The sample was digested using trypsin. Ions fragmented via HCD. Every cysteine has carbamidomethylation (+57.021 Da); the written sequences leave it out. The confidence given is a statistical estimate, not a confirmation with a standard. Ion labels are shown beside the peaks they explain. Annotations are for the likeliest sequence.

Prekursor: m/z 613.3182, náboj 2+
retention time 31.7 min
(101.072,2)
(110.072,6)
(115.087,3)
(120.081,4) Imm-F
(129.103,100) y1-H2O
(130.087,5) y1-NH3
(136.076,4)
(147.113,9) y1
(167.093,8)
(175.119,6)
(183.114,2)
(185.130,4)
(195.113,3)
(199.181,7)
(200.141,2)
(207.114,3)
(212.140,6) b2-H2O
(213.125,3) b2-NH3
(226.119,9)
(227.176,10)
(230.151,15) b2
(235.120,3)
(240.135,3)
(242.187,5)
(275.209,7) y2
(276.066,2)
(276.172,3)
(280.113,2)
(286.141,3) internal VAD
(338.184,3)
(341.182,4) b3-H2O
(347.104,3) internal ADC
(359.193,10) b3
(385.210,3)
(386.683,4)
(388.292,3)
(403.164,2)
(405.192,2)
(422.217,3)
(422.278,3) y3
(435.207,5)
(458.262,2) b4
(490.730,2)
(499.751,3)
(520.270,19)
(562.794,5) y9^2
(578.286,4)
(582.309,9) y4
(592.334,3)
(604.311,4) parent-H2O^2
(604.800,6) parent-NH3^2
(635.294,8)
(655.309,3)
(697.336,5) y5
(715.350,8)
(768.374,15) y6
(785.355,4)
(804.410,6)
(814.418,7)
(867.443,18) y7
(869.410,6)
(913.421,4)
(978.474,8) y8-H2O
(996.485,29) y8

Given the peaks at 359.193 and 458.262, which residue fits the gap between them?
The gap amounts to 99.069; the matching residue is valine (V) at residue mass 99.068.

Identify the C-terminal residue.
Lysine (K)

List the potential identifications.
TKEVADCFKK
Confidence: almost certain, 99%

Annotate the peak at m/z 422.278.
The ion y3 accounts for m/z 422.278: the last 3 residues (FKK), charge 1+.

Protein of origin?
E3 SUMO-protein ligase RanBP2 (RANBP2, P49792), residues 3026 to 3035.

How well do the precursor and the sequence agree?
A theoretical m/z of 613.3159 puts the error at +3.7 ppm.

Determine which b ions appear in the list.
b2, b3 and b4.